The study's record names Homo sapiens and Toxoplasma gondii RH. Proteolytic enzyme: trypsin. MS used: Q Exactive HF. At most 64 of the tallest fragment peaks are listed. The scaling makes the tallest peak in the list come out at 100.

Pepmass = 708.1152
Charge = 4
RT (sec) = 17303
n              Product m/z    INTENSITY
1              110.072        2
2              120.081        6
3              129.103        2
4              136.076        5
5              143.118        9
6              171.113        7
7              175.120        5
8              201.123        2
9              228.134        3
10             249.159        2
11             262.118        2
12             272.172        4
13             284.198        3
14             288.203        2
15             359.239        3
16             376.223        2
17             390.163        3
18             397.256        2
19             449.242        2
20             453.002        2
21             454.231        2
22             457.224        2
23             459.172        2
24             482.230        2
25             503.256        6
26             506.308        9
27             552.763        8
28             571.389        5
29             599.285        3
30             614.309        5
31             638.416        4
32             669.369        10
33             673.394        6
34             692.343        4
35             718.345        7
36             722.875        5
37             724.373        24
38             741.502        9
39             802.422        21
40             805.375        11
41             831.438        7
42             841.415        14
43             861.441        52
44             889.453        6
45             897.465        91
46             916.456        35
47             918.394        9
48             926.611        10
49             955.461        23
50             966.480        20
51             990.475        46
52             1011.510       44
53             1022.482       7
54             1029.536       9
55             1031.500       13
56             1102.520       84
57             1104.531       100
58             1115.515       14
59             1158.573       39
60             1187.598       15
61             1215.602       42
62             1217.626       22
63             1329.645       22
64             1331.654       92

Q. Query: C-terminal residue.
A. R, that is, arginine.

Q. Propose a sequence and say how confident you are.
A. AVLADPSREEGFILNLNEHW[Dioxidation]FAIR (0.90)

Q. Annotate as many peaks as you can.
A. 175.120: y1 | 288.203: y2 | 359.239: y3 | 506.308: y4 | 724.373: y5 | 861.441: y6 | 990.475: y7 | 1104.531: y8 | 552.763: y8^2 | 1217.626: y9 | 1331.654: y10 | 722.875: y11^2 | 171.113: b2 | 284.198: b3 | 143.118: a2 | 110.072: imm. H | 120.081: imm. F

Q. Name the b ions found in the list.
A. b2 and b3.

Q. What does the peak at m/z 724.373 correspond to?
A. The peak at m/z 724.373 is the ion y5, which here means the last 5 residues (WFAIR), charge 1+.